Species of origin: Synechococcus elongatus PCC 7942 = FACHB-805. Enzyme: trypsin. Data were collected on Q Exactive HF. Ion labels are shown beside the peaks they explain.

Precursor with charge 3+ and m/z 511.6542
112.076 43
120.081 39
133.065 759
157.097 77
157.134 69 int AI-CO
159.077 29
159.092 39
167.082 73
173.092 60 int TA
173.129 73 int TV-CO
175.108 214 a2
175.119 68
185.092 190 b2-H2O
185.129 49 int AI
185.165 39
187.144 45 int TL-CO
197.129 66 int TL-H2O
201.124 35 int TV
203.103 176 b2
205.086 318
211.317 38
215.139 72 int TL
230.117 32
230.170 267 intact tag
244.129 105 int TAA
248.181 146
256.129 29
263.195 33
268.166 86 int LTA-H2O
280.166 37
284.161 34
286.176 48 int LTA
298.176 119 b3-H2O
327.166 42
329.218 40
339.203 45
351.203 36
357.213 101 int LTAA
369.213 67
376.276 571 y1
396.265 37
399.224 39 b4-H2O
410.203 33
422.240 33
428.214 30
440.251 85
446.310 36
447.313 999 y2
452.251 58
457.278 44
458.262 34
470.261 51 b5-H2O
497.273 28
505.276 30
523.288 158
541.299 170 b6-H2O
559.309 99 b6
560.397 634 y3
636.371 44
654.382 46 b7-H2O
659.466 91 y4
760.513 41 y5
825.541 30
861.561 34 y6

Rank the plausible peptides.
TTLTAAITTVLAK[TMT6plex] [almost certain]

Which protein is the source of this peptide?
Elongation factor Tu (tuf, P33171), residues 26 to 38.